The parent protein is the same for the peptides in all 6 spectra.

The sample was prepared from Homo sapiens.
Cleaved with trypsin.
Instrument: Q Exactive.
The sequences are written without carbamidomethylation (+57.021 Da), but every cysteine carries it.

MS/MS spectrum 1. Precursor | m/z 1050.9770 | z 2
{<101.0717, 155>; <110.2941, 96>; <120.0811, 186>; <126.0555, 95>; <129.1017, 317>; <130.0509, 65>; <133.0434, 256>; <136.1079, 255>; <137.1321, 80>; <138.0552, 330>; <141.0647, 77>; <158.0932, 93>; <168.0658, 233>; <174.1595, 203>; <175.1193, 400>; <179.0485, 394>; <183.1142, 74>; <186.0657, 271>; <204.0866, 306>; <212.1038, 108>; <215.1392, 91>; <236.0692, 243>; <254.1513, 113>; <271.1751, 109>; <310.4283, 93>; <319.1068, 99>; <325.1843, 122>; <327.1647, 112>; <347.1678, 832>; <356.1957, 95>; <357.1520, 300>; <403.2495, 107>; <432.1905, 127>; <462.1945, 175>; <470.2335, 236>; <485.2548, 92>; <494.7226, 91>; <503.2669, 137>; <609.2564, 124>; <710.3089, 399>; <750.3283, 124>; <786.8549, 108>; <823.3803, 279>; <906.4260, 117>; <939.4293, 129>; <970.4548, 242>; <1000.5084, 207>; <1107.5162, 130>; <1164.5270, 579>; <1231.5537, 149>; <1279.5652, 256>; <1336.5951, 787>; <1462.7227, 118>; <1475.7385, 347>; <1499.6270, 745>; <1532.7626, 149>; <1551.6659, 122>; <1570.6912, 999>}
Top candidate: LGTCVAYGDGHFITFDGDR 99%
Annotated peaks:
175.1193  y1 +R
347.1678  y3 +GD
462.1945  y4 +D
609.2564  y5 +F
710.3089  y6 +T
823.3803  y7 +I
970.4548  y8 +F
1107.5162  y9 +H
1164.5270  y10 +G
1279.5652  y11 +D
1336.5951  y12 +G
1499.6270  y13 +Y
750.3283  y13 2+
1570.6912  y14 +A
432.1905  b4
158.0932  y1-NH3
254.1513  b3-H2O
215.1392  int. IT
319.1068  int. GTC
120.0811  imm. F
133.0434  imm. C(cam)

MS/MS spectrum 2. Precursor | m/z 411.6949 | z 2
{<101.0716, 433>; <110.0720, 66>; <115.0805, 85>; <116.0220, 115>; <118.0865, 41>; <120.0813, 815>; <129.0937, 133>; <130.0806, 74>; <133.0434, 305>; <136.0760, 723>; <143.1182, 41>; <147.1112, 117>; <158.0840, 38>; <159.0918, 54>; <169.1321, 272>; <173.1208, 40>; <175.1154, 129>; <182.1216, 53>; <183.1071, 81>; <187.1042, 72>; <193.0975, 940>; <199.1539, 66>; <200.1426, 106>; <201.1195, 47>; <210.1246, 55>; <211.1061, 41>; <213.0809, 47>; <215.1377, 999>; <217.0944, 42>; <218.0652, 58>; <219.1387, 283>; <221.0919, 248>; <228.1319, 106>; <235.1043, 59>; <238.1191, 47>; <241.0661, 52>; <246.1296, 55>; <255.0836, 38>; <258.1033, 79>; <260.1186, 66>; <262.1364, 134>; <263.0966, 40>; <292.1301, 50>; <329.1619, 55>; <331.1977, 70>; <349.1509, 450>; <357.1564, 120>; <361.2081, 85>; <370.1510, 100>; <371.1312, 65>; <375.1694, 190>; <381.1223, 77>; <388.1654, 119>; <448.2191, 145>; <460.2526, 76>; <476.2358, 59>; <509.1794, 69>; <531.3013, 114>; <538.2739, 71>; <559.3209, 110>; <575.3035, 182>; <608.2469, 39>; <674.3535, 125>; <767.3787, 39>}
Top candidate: GYQVCPV 95%
Annotated peaks:
118.0865  y1 +V
215.1377  y2 +P
375.1694  y3 +C
221.0919  b2 +GY
349.1509  b3 +Q
448.2191  b4 +V
608.2469  b5 +C
357.1564  y3-H2O
193.0975  a2
388.1654  int. QVC
101.0716  imm. Q
133.0434  imm. C(cam)
136.0760  imm. Y

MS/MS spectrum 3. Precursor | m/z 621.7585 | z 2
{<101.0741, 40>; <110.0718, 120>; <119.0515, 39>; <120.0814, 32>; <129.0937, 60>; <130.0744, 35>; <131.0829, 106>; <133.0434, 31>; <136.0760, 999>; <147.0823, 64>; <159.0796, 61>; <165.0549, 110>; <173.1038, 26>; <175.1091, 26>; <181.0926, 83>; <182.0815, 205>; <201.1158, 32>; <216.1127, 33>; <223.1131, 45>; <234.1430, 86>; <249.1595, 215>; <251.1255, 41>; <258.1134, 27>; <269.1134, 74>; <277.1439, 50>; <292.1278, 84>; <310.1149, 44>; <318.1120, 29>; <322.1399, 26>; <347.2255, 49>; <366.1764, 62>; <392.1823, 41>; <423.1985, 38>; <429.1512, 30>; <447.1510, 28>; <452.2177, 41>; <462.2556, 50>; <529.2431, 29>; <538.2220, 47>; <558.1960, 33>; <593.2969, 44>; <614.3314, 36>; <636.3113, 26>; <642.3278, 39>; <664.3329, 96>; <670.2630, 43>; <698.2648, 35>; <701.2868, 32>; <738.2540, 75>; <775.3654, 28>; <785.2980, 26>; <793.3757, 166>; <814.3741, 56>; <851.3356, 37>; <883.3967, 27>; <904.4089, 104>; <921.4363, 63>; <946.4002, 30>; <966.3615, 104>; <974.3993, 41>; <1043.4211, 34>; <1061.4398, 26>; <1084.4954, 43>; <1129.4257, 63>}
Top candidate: LYDLHGDCSY 99%
Annotated peaks:
182.0815  y1 +Y
269.1134  y2 +S
738.2540  y6
851.3356  y7 +L
966.3615  y8 +D
1129.4257  y9 +Y
392.1823  b3 +LYD
642.3278  b5 +LH
814.3741  b7 +GD
974.3993  b8 +C
1061.4398  b9 +S
1043.4211  b9-H2O
249.1595  a2
614.3314  a5
310.1149  int. HGD
366.1764  int. DLH
423.1985  int. DLHG
529.2431  int. YDLH
110.0718  imm. H
133.0434  imm. C(cam)
136.0760  imm. Y

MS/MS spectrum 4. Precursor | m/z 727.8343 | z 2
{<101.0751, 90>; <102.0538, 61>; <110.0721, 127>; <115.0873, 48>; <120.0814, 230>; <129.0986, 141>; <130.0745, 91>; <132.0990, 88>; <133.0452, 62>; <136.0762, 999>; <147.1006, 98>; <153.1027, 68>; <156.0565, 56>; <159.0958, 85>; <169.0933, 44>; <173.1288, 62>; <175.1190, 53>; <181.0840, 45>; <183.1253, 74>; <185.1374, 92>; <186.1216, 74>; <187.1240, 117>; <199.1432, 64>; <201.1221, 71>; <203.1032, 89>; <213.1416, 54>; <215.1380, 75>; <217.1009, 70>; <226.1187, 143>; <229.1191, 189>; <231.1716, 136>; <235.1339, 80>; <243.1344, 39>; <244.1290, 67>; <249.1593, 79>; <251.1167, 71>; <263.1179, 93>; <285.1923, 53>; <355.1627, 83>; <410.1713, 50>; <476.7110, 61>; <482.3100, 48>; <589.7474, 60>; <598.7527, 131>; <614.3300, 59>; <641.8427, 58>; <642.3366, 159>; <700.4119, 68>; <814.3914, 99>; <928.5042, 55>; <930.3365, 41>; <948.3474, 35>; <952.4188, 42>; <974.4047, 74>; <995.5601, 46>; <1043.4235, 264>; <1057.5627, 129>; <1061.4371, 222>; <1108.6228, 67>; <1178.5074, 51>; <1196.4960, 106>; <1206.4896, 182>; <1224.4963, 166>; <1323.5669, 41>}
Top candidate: LYDLHGDCSYVL 99%
Annotated peaks:
231.1716  y2 +VL
1178.5074  y10
642.3366  b5
974.4047  b8 +GDC
1061.4371  b9 +S
1224.4963  b10 +Y
1323.5669  b11 +V
1043.4235  b9-H2O
1206.4896  b10-H2O
249.1593  a2
614.3300  a5
110.0721  imm. H
136.0762  imm. Y

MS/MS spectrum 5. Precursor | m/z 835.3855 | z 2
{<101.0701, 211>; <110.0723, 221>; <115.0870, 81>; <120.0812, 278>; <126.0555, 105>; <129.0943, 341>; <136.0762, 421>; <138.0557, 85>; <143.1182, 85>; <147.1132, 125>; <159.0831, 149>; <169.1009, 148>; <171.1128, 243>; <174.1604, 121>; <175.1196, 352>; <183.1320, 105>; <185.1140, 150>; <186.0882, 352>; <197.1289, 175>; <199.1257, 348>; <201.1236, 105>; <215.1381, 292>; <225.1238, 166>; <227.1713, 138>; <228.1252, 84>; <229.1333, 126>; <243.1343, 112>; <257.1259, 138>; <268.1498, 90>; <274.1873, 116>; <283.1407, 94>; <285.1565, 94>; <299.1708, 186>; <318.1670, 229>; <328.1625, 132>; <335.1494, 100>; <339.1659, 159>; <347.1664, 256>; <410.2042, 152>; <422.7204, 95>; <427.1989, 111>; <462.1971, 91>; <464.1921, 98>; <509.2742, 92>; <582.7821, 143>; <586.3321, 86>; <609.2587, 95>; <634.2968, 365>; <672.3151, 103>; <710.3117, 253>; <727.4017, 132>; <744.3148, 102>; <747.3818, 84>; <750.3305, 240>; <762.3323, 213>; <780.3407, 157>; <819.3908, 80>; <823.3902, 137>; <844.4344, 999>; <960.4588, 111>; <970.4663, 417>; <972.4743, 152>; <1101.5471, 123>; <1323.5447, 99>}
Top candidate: VAYGDGHFITFDGDR 99%
Annotated peaks:
175.1196  y1 +R
347.1664  y3 +GD
462.1971  y4 +D
609.2587  y5 +F
710.3117  y6 +T
823.3902  y7 +I
970.4663  y8 +F
582.7821  y10 2+ +GH
750.3305  y13 2+ +YGD
171.1128  b2 +VA
960.4588  b9
143.1182  a2
509.2742  int. FITF
110.0723  imm. H
120.0812  imm. F
136.0762  imm. Y

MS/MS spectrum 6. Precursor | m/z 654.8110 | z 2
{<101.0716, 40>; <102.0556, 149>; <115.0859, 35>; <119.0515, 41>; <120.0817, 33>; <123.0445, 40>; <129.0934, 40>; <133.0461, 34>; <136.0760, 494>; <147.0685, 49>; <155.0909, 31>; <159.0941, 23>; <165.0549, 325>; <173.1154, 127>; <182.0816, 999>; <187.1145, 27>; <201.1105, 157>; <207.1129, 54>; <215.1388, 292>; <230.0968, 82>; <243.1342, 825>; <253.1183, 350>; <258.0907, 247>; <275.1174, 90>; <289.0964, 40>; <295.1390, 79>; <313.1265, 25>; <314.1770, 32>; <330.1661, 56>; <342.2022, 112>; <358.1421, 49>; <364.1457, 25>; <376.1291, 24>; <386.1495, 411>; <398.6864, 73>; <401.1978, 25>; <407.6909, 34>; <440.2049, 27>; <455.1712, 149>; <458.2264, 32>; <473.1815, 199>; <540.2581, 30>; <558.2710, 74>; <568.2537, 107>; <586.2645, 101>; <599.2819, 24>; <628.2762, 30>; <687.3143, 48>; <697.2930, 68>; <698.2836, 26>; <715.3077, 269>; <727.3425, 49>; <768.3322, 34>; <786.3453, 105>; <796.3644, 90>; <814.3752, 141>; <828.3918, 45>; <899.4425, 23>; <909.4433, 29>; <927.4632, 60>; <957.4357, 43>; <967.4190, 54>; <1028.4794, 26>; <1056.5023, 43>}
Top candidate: LEVPCQSLEAY 99%
Annotated peaks:
182.0816  y1 +Y
253.1183  y2 +A
967.4190  y8
243.1342  b2 +LE
342.2022  b3 +V
599.2819  b5 +PC
727.3425  b6 +Q
814.3752  b7 +S
927.4632  b8 +L
1056.5023  b9 +E
796.3644  b7-H2O
909.4433  b8-H2O
215.1388  a2
230.0968  int. PC-CO
258.0907  int. PC
289.0964  int. CQ
330.1661  int. SLE
376.1291  int. CQS
386.1495  int. PCQ
458.2264  int. QSLE
473.1815  int. PCQS
586.2645  int. PCQSL
715.3077  int. PCQSLE
101.0716  imm. Q
102.0556  imm. E
136.0760  imm. Y

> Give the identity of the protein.
Mucin-5B (MUC5B, Q9HC84).